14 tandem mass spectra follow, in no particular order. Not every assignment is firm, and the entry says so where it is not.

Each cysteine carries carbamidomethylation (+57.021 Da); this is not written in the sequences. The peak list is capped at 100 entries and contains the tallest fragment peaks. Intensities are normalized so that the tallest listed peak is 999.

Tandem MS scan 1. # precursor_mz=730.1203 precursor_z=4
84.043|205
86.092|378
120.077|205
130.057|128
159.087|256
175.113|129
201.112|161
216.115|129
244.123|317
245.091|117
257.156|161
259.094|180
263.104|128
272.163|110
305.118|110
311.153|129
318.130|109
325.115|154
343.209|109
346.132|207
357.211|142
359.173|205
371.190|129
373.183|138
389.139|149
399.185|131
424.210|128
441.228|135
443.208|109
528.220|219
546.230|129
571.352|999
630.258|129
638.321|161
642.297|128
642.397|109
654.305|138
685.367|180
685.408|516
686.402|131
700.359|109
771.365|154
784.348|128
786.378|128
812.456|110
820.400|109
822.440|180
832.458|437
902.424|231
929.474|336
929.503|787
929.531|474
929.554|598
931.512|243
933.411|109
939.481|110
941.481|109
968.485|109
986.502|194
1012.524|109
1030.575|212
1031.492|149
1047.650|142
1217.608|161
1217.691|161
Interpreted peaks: 257.156 = y2-NH3+, 272.163 = int ALS, 343.209 = y6++, 357.211 = b4+, 359.173 = int PFN, 571.352 = y5+, 642.297 = b7-H2O+, 685.408 = y6+, 771.365 = b8-H2O+, 832.458 = y7+, 929.531 = y8+, 1030.575 = y9+
Sequence: SGVISDTELQQALSNGTWTPFNPVTVR
Probability correct: 0.60
Also possible: other (confidence 0.40)
Precursor neutral mass: 2916.452 Da

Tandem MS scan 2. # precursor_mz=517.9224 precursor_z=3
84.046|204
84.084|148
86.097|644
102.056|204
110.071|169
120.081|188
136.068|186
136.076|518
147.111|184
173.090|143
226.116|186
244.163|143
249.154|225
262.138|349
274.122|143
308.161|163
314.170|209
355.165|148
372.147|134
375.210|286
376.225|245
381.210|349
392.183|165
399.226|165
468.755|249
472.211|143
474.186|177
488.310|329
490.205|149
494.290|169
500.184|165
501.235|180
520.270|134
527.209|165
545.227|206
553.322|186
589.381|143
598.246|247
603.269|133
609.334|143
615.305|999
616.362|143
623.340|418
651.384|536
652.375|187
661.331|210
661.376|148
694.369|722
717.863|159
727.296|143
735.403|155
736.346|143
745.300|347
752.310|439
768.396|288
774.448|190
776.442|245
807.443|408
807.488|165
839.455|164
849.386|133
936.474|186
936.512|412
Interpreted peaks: 86.097 = L/I immonium, 102.056 = E immonium, 136.076 = Y immonium, 147.111 = y1+, 173.090 = a2+, 314.170 = int AEL, 381.210 = y3+, 468.755 = y8++, 474.186 = b5+, 494.290 = y4+, 527.209 = b6-H2O+, 545.227 = b6+, 598.246 = b7-H2O+, 623.340 = y5+, 694.369 = y6+, 727.296 = b8-H2O+, 745.300 = b8+, 936.512 = y8+
Sequence: AEGSEAAELAEIYAK
Probability correct: 0.99
Also possible: -
PTMs: none; Molecular formula: C67H106N16O26; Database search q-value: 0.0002; Precursor neutral mass: 1550.745 Da

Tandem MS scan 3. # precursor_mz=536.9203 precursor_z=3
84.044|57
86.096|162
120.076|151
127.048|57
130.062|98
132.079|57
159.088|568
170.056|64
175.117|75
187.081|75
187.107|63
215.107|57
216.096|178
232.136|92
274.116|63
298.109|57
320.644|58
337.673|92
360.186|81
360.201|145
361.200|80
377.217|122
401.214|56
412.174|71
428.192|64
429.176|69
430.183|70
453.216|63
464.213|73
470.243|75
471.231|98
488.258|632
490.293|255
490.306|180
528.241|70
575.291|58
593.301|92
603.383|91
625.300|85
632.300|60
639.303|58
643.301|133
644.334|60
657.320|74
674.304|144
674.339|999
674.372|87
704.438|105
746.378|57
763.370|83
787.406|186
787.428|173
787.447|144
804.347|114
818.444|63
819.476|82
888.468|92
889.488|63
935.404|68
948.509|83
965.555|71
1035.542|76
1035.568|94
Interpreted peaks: 84.044 = Q-NH3 immonium, 86.096 = L/I immonium, 175.117 = y1+, 232.136 = y2+, 337.673 = y5++, 360.201 = y3+, 464.213 = int SQFT, 471.231 = y4-NH3+, 488.258 = y4+, 657.320 = y5-NH3+, 674.339 = y5+, 787.428 = y6+, 888.468 = y7+, 1035.542 = y8+
Sequence: GDWSQFTLWQQGR
Probability correct: 0.99
Also possible: -
PTMs: none; Molecular formula: C73H101N21O21; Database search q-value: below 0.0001; Precursor neutral mass: 1607.739 Da

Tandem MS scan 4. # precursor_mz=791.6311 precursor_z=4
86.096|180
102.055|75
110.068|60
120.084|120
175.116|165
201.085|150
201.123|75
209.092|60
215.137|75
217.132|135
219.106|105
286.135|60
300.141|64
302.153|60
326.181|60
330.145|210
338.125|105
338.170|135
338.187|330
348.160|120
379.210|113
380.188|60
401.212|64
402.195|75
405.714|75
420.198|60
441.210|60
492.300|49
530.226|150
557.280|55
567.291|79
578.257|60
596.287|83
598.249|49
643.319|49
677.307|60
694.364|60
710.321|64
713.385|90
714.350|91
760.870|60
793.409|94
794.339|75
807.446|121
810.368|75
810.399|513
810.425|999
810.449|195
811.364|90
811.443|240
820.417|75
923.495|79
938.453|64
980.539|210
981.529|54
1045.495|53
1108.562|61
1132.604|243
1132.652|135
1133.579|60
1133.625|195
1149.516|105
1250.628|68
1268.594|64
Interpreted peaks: 86.096 = L/I immonium, 102.055 = a1+, 120.084 = F immonium, 175.116 = y1+, 201.085 = b2+, 330.145 = b3-H2O+, 338.187 = y2+, 348.160 = b3+, 405.714 = y6++, 530.226 = b5-H2O+, 643.319 = b6-H2O+, 810.425 = y6+, 923.495 = y7+, 980.539 = y8+, 1108.562 = y10+
Sequence: EAFAELQTDIHELTNDLDGAGIPFLDYR
Probability correct: 0.90
Also possible: -
PTMs: none; Molecular formula: C141H211N35O48; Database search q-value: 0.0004; Precursor neutral mass: 3162.495 Da

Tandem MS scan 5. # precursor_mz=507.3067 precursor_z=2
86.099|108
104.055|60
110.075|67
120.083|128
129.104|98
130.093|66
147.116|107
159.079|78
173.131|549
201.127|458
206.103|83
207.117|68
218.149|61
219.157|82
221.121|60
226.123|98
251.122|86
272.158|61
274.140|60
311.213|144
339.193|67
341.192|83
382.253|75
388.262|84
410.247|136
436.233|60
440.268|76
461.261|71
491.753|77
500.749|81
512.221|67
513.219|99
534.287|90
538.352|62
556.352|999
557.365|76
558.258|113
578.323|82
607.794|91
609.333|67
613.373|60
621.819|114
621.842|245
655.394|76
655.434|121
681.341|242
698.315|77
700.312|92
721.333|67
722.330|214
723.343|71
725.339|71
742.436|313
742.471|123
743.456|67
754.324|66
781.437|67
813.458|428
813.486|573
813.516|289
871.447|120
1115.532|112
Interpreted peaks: 129.104 = y1-H2O+, 173.131 = a2+, 201.127 = b2+, 218.149 = y2+, 272.158 = b3+, 388.262 = y4+, 556.352 = y6+, 742.436 = y8+, 813.486 = y9+
Sequence: SLASVPAGIAK
Probability correct: 0.99
Also possible: -
PTMs: none; Molecular formula: C45H80N12O14; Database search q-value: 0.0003; Precursor neutral mass: 1012.599 Da

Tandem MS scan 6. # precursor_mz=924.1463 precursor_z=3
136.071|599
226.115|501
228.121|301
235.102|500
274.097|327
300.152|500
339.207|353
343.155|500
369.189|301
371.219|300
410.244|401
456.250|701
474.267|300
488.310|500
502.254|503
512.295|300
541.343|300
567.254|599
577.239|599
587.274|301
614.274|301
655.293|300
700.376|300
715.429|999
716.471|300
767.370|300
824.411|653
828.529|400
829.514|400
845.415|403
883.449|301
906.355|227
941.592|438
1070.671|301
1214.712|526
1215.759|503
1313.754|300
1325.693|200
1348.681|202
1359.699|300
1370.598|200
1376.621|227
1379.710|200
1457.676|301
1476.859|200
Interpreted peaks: 488.310 = y4+, 577.239 = b5-H2O+, 715.429 = y7+, 828.529 = y8+, 941.592 = y9+, 1214.712 = y12+, 1313.754 = y13+, 1457.676 = b12+, 1476.859 = y14+
Sequence: AYSSWPTYPQLYVSGELIGGLDIIK
Probability correct: 0.90
Also possible: -
PTMs: none; Molecular formula: C131H196N28O38; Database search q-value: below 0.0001; Precursor neutral mass: 2769.417 Da

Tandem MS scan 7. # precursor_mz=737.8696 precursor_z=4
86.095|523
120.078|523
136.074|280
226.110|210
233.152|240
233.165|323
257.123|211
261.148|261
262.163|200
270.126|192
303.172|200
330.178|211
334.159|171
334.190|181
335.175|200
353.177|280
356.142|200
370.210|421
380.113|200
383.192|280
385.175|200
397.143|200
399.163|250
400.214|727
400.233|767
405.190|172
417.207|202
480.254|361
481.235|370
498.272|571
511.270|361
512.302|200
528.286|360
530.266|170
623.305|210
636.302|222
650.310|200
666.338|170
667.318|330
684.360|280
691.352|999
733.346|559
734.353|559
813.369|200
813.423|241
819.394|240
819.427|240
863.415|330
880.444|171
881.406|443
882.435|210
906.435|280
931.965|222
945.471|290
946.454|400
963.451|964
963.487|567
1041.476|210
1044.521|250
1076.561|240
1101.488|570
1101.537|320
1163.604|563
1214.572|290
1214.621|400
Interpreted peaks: 86.095 = L/I immonium, 120.078 = F immonium, 136.074 = Y immonium, 257.123 = b2+, 303.172 = y2+, 353.177 = b3-NH3+, 370.210 = b3+, 400.233 = y3+, 480.254 = b4-H2O+, 481.235 = b4-NH3+, 498.272 = b4+, 511.270 = y4-NH3+, 528.286 = y4+, 530.266 = y9-NH3++, 666.338 = b5-H2O+, 667.318 = b5-NH3+, 684.360 = b5+, 691.352 = y5+, 819.427 = y6+, 906.435 = y7+, 945.471 = y8-H2O+, 946.454 = y8-NH3+, 963.451 = y8+, 1041.476 = b8+, 1076.561 = y9+
Sequence: QQIQWENNGQVFSLLSLGSQYQPQR
Probability correct: 0.99
Also possible: -
PTMs: none; Molecular formula: C130H198N38O41; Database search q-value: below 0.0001; Precursor neutral mass: 2947.449 Da

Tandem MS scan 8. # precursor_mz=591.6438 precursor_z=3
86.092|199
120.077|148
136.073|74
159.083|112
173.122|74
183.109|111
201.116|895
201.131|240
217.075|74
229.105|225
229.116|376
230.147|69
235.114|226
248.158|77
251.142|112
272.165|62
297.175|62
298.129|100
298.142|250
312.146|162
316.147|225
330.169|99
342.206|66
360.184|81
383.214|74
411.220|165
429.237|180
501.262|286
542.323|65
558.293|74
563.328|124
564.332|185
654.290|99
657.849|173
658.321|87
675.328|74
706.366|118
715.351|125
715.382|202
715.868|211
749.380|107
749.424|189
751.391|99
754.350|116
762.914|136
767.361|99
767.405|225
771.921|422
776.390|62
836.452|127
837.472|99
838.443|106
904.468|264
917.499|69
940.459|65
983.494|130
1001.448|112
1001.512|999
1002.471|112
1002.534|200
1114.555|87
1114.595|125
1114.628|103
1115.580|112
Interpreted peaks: 229.116 = b2+, 230.147 = y2-H2O+, 248.158 = y2+, 298.142 = int PAE, 330.169 = b3+, 501.262 = b9++, 706.366 = b13++, 754.350 = b7-NH3+, 983.494 = b9-H2O+, 1001.512 = b9+, 1002.534 = y9+, 1114.555 = y10-NH3+
Sequence: LDTSPKEMVPAEINTK
Probability correct: 0.85
Also possible: other (confidence 0.15)
PTMs: none; Molecular formula: C76H129N19O27S; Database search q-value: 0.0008; Precursor neutral mass: 1771.910 Da

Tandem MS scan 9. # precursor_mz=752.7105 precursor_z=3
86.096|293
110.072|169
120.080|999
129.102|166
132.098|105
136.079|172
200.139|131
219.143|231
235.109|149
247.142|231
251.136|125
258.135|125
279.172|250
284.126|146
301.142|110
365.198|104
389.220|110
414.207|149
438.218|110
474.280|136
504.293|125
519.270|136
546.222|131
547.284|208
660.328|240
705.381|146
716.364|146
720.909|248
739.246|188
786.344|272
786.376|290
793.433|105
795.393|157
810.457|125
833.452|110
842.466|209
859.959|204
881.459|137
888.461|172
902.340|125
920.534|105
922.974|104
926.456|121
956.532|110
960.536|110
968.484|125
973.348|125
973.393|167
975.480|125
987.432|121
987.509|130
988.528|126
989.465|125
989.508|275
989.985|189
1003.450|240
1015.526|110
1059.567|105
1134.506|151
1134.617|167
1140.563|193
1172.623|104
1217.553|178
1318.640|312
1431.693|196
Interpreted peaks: 86.096 = L/I immonium, 110.072 = H immonium, 120.080 = F immonium, 136.079 = Y immonium, 247.142 = b2+, 279.172 = y2+, 720.909 = b12++, 793.433 = b13-H2O++, 842.466 = b7-H2O+, 859.959 = b14++, 888.461 = b15++, 922.974 = b16-H2O++, 975.480 = b8+, 989.508 = b17++
Sequence: VFYHLTVDRPVIYDGSDFL
Probability correct: 0.90
Also possible: -
PTMs: none; Molecular formula: C107H154N24O30; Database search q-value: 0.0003; Precursor neutral mass: 2255.110 Da

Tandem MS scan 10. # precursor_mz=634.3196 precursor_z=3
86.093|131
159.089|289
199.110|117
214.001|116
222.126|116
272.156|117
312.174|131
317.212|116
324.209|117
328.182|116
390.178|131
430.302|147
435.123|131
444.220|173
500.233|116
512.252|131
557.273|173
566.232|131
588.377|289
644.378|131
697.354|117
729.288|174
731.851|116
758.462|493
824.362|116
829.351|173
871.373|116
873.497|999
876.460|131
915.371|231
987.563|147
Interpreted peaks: 159.089 = W immonium, 317.212 = y3+, 430.302 = y4+, 588.377 = y6+, 729.288 = b5+, 758.462 = y8+, 873.497 = y9+, 915.371 = b6+
Sequence: YEYCIWIDGLSALLGK
Probability correct: 0.90
Also possible: -
PTMs: only the fixed ones; Molecular formula: C89H133N19O25S; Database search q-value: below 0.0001; Precursor neutral mass: 1899.937 Da

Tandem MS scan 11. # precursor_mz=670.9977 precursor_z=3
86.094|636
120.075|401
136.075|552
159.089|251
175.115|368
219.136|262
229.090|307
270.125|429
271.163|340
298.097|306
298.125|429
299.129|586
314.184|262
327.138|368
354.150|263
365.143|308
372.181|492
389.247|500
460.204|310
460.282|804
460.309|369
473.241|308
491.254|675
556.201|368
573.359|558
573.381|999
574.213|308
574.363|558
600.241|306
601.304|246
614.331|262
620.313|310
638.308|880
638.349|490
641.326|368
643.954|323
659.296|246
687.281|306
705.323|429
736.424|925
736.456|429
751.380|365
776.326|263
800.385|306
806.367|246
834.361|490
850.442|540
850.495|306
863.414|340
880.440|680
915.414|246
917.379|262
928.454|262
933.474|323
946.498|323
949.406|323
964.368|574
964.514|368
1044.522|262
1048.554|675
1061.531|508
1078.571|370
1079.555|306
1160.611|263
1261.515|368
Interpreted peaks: 86.094 = L/I immonium, 136.075 = Y immonium, 159.089 = W immonium, 175.115 = y1+, 389.247 = y3+, 460.282 = y4+, 556.201 = b4-H2O+, 573.381 = y5+, 574.213 = b4+, 659.296 = a5+, 687.281 = b5+, 736.424 = y6+, 806.367 = a6+, 834.361 = b6+, 915.414 = b7-H2O+, 946.498 = y8-H2O+, 964.514 = y8+, 1061.531 = y9-NH3+, 1078.571 = y9+, 1160.611 = y10-NH3+
Sequence: EWEELFVNNNYLATIR
Probability correct: 0.99
Also possible: -
PTMs: none; Molecular formula: C92H135N23O28; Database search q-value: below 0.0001; Precursor neutral mass: 2009.971 Da

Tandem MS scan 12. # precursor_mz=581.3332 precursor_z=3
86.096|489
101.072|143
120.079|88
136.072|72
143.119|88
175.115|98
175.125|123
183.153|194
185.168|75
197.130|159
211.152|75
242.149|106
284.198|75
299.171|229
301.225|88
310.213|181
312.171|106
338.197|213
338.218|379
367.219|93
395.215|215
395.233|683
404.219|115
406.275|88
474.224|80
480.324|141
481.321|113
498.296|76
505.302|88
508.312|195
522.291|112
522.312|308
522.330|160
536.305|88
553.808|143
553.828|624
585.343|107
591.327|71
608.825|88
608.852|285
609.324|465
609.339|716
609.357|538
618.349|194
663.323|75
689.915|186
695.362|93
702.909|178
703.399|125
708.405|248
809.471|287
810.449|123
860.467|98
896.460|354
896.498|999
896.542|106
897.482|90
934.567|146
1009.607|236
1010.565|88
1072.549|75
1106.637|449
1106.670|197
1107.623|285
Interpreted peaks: 86.096 = L/I immonium, 101.072 = Q immonium, 197.130 = a2+, 242.149 = int LQ, 284.198 = int LLG, 299.171 = int GLQ, 310.213 = a3+, 395.233 = b4+, 480.324 = a5+, 498.296 = int PISTV, 505.302 = y9++, 508.312 = b5+, 522.312 = y4+, 553.828 = y10++, 591.327 = y5-H2O+, 608.852 = y11-H2O++, 609.339 = y5+, 618.349 = b6-H2O+, 702.909 = y13++, 708.405 = y6+, 809.471 = y7+, 896.498 = y8+, 1106.637 = y10+
Sequence: [Gln->pyro-Glu]-QLLGLQPISTVSPLHR
Probability correct: 0.99
Also possible: -
PTMs: cyclisation to pyroglutamate on the N-terminus; Molecular formula: C79H132N22O22; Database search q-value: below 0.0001; Precursor neutral mass: 1740.978 Da

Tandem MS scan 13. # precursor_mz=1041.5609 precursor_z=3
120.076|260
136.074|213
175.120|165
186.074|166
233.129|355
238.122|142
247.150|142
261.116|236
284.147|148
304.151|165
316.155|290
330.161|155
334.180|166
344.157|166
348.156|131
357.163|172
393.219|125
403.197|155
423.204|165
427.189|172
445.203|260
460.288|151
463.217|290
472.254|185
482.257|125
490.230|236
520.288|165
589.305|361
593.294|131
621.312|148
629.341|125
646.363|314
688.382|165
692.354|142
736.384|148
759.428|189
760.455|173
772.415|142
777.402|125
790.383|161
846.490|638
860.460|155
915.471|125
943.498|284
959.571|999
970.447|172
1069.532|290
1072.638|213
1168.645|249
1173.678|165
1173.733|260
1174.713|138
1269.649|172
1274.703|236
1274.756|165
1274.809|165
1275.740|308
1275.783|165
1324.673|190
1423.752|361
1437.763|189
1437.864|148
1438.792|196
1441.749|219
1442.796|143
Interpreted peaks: 136.074 = Y immonium, 175.120 = y1+, 334.180 = b3+, 403.197 = int SFPA, 460.288 = y4+, 463.217 = int PYTT, 472.254 = int WLAT, 520.288 = int PSHVV, 629.341 = y5-NH3+, 646.363 = y5+, 759.428 = y13-NH3++, 846.490 = y7+, 959.571 = y8+, 1069.532 = b10+, 1072.638 = y9+, 1173.678 = y10+, 1269.649 = b12+, 1274.756 = y11+, 1423.752 = b14-H2O+, 1438.792 = y26++, 1441.749 = b14+
Sequence: VFSFPAPSHVVTATFPYTTILSIWLATR
Probability correct: 0.90
Also possible: -
PTMs: none; Molecular formula: C151H224N34O38; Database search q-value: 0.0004; Precursor neutral mass: 3121.661 Da

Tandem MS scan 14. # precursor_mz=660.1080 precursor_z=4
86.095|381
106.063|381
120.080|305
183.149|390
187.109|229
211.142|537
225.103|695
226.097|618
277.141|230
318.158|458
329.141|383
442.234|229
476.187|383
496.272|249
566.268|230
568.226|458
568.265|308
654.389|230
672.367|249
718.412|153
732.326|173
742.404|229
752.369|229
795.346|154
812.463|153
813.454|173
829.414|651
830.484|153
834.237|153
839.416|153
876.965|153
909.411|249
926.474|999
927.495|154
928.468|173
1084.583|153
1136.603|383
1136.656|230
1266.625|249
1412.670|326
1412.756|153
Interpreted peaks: 86.095 = L/I immonium, 120.080 = F immonium, 329.141 = b3+, 442.234 = b4+, 654.389 = b6+, 829.414 = y6+, 926.474 = y7+, 1136.603 = y9+
Sequence: EAQLLVFTIPIFEPLPSQYYIR
Probability correct: 0.90
Also possible: -
PTMs: none; Molecular formula: C128H193N27O33; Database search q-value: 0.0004; Precursor neutral mass: 2636.403 Da

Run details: Source organism: Homo sapiens. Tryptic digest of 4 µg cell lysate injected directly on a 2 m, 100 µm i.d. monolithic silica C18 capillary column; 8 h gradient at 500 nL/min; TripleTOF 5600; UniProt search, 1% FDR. The protease here was trypsin. Analysis was carried out on TripleTOF 5600.